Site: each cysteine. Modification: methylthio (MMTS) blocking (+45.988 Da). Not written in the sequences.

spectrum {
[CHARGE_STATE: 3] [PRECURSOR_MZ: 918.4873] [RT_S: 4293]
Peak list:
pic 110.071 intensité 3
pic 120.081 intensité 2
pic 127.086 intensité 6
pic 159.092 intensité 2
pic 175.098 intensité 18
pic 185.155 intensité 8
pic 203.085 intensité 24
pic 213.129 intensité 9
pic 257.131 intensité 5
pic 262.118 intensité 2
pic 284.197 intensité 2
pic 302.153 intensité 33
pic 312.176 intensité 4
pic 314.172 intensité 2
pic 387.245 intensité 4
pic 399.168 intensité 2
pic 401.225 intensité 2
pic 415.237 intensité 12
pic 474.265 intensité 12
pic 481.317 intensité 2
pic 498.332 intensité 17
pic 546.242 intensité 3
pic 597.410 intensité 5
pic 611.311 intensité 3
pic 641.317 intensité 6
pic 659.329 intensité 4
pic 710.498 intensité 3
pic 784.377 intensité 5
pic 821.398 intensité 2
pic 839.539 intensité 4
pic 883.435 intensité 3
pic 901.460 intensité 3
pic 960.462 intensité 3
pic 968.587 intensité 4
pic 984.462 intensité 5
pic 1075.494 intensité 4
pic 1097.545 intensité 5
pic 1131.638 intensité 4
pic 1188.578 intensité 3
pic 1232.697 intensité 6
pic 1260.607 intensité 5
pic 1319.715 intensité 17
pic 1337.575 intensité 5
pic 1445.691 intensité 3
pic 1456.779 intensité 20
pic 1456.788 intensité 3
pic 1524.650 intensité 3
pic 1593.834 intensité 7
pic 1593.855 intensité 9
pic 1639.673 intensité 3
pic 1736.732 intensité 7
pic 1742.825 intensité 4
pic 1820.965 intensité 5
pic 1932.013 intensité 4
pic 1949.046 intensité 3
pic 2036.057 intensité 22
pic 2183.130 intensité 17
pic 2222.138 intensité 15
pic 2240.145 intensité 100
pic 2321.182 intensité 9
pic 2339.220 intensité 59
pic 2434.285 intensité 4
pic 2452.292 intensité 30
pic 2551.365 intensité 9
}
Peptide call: AMVLVGFSQNLHHSTYEELVPLIR
How sure: 0.99
Modifications: none; Molecular formula: C125H197N33O35S; Intensity explained: 73%; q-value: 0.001; Protein match: Serum albumin 2-like (alb2, A0AAD8GI69); Location: 47-70; Stretches of unproven order: A1-M2, N10-L11, P21-R24
What each peak is:
2240.145: y(19)
2339.220: y(20)
302.153: b(3)
2452.292: y(21)
203.085: b(2)
2036.057: y(17)
1456.779: y(12)
1319.715: y(11)
2183.130: y(18)
498.332: y(4)
2222.138: y(19)-18
415.237: b(4)
2551.365: y(22)
2321.182: y(20)-18
1593.834: y(13)
1232.697: y(10)
1820.965: y(15)
597.410: y(5)
839.539: y(7)
968.587: y(8)
1131.638: y(9)
2434.285: y(21)-18
387.245: a(4)
1932.013: y(16)-17
710.498: y(6)
1949.046: y(16)
110.071: H immonium
481.317: y(4)-17
120.081: F immonium

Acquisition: The sample material stems from Acipenser baerii. For digestion, trypsin was used. Mass spectrometer used: Orbitrap Exploris 480.